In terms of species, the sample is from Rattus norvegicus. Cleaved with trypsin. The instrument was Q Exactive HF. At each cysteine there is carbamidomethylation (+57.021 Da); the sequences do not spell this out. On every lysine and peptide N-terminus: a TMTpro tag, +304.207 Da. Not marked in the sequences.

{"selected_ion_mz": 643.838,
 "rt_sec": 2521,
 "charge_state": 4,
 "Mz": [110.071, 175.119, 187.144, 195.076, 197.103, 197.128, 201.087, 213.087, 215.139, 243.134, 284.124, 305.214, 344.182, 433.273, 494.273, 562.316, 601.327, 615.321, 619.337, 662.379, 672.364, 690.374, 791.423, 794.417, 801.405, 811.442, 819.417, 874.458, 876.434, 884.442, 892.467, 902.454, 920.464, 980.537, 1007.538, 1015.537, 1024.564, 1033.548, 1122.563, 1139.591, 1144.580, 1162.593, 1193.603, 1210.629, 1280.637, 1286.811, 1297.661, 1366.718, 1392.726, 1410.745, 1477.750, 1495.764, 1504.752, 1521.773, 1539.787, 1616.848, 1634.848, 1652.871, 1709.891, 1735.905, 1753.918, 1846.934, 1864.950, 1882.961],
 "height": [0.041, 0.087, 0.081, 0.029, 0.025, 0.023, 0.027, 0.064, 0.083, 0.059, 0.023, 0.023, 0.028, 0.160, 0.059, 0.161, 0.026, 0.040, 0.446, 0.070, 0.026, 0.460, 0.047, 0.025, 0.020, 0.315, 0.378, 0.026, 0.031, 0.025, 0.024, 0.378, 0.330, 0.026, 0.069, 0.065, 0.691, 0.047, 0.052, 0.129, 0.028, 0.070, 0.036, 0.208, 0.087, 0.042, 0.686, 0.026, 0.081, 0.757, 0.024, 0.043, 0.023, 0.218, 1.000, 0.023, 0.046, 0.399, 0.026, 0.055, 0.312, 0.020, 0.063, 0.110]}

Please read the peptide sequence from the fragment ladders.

The neutral mass calculated from the precursor m/z 643.838 and charge 4+ is 2571.323 Da.

y series, C-terminal end first, starting from the mass of water plus a proton (19.018):
y1 175.119: +156.101 = R
y(n) 615.321: +440.202 = a gap, not read here
y(n) 811.442: +196.121 = perhaps P + V (order unknown)
y(n) 1024.564: +213.122 = perhaps G + R, or N + V (order unknown)
y(n) 1139.591: +115.027 = D
y(n) 1210.629: +71.038 = A
y(n) 1297.661: +87.032 = S
y(n) 1410.745: +113.084 = L/I
y(n) 1539.787: +129.042 = E
y(n) 1652.871: +113.084 = L/I
y(n) 1753.918: +101.047 = T
y(n) 1882.961: +129.043 = E
Beyond the last y ion, up to the whole peptide (MH+): 689.37 = a gap, not read here

The b-ion series, read from the N-terminus, with a start of 1.007 (one proton):
b1 433.273: +432.266 = Q with the terminal +304.21
b2 562.316: +129.043 = E
b3 619.337: +57.021 = G
b4 690.374: +71.037 = A
b5 819.417: +129.043 = E
b6 920.464: +101.047 = T
b7 1033.548: +113.084 = L/I
b8 1162.593: +129.045 = E

Together the steps give QEGAETLELSAD[213.122][196.121][440.202]R, with each open stretch written as its mass. I and L are not distinguished.

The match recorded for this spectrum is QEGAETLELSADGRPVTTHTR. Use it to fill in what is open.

213.122: GR, 213.123 by calculation
196.121: PV, 196.121 by calculation
440.202: TTHT, 440.202 by calculation
Its calculated mass is 2571.321 Da, and the precursor gives 2571.323.

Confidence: secure, 99%
Annotated peaks:
imm. H 110.071
y1 175.119
int. TL-CO 187.144
int. PV 197.128
int. AE 201.087
int. TL 215.139
int. LE 243.134
cleaved tag 305.214
int. ETL 344.182
b1 433.273
b2 562.316
b3-H2O 601.327
y5 615.321
b3 619.337
a4 662.379
b4-H2O 672.364
b4 690.374
a5 791.423
y7-NH3 794.417
b5-H2O 801.405
y7 811.442
b5 819.417
a6 892.467
b6-H2O 902.454
b6 920.464
y9-NH3 1007.538
b7-H2O 1015.537
y9 1024.564
b7 1033.548
y10-NH3 1122.563
y10 1139.591
b8-H2O 1144.580
b8 1162.593
y11-NH3 1193.603
y11 1210.629
y12-NH3 1280.637
y12 1297.661
y13-H2O 1392.726
y13 1410.745
y14-H2O 1521.773
y14 1539.787
y15-H2O 1634.848
y15 1652.871
y16-H2O 1735.905
y16 1753.918
y17-H2O 1864.950
y17 1882.961